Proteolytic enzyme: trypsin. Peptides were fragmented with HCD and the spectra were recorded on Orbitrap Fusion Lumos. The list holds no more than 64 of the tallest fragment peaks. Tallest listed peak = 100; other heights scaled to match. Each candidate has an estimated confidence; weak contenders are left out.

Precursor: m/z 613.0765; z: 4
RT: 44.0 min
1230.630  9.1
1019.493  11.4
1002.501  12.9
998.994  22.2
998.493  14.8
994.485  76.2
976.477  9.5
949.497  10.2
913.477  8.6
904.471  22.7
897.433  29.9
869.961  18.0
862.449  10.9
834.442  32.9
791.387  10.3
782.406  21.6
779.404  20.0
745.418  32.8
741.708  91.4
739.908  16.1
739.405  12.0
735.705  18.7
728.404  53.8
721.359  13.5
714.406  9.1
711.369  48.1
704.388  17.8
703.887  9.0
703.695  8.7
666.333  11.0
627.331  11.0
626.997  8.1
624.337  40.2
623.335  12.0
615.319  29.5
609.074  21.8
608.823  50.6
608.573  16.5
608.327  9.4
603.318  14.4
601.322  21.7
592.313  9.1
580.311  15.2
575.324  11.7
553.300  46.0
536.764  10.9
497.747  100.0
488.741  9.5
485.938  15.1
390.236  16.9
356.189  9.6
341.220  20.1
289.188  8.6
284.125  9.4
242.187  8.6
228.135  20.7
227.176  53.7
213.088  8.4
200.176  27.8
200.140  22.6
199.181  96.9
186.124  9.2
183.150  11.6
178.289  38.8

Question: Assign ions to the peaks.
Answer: 289.19 (y3 +AAK), 390.24 (y4 +T), 553.30 (y5 +Y), 624.34 (y6 +A), 711.37 (y7 +S), 356.19 (y7 2+), 782.41 (y8 +A), 897.43 (y9 +D), 994.49 (y10 +P), 497.75 (y10 2+), 998.49 (y19 2+), 703.70 (y20 3+ +I), 741.71 (y21 3+ +N), 779.40 (y22 3+ +I), 227.18 (b2 +II), 341.22 (b3 +N), 623.34 (b11 2+), 728.40 (b13 2+ +PL), 485.94 (b13 3+), 834.44 (b15 2+ +PD), 869.96 (b16 2+ +A), 580.31 (b16 3+), 913.48 (b17 2+ +S), 200.14 (y2-H2O), 976.48 (y10-H2O), 488.74 (y10-H2O 2+), 904.47 (b17-H2O 2+), 199.18 (a2), 608.57 (prec-H2O 4+), 608.82 (prec-NH3 4+), 213.09 (internal PD), 228.14 (internal IN), 284.13 (internal PDA), 609.07 (prec-NH3 4+ isotope), 998.99 (y19 2+ isotope)

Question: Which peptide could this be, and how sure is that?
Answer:
* IINITSVHEHTPLPDASAYTAAK: 0.99

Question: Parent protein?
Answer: Uncharacterized oxidoreductase YohF (yohF, P33368), residues 135 to 157.

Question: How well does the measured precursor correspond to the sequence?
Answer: Expected m/z 613.0735; deviation +4.9 ppm.

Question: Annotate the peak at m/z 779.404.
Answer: m/z 779.404 is labelled y22 3+, which refers to the last 22 residues (INITSVHEHTPLPDASAYTAAK), charge 3+.